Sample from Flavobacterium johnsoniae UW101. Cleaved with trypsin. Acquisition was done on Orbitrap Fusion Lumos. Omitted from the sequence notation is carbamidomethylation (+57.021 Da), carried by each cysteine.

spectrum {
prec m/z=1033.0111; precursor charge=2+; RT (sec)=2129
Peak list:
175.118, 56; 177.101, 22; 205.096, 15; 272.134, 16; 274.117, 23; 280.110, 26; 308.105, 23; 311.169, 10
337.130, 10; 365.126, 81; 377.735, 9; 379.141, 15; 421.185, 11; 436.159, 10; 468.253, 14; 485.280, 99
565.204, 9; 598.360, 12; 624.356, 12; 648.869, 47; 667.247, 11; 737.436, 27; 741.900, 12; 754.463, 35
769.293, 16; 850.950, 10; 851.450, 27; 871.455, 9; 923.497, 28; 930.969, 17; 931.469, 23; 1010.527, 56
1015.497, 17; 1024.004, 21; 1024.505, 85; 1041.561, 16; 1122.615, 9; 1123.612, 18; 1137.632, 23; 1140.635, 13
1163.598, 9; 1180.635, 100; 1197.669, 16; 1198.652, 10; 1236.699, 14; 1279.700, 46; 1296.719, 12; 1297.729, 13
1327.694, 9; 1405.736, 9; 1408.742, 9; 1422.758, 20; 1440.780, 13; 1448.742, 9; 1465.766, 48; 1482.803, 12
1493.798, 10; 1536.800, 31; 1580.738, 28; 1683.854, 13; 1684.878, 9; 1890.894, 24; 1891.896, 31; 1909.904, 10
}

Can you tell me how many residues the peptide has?
19 residues in total.

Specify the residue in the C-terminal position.
Arginine, written R.

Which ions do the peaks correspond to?
1180.635 = y11-NH3, 485.280 = y4, 1024.505 = parent-NH3²⁺, 365.126 = b3, 175.118 = y1, 1010.527 = y9-NH3, 1465.766 = y14-NH3, 648.869 = y12²⁺, 1279.700 = y12-NH3, 754.463 = y6, 1891.896 = b18 M+1, 1536.800 = y15-NH3, 923.497 = y8-NH3, 1580.738 = b15, 737.436 = y6-NH3, 280.110 = FC-CO internal, 1890.894 = b18, 308.105 = FC internal, 931.469 = y17²⁺ M+1, 177.101 = a2, 1024.004 = parent-H2O²⁺, 1123.612 = y10-NH3, 930.969 = y17²⁺, 1197.669 = y11, 769.293 = b7, 272.134 = y2-NH3, 379.141 = CFA internal, 205.096 = b2, 468.253 = y4-NH3, 1140.635 = y10, 1297.729 = y12 M+1, 624.356 = y5-NH3, 1296.719 = y12, 741.900 = y14²⁺, 1482.803 = y14, 311.169 = PVN internal, 850.950 = y16²⁺, 436.159 = CFAG internal, 337.130 = a3, 1408.742 = y13-NH3

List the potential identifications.
  GFCFAGEVGLSGEIRPVNR	confident

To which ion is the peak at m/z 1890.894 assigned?
The peak at m/z 1890.894 belongs to b18, i.e. the first 18 residues (GFCFAGEVGLSGEIRPVN), charge 1+.

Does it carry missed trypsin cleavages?
There are none.

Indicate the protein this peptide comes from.
DNA repair protein RadA (radA, A5FLR3), residues 387 to 405.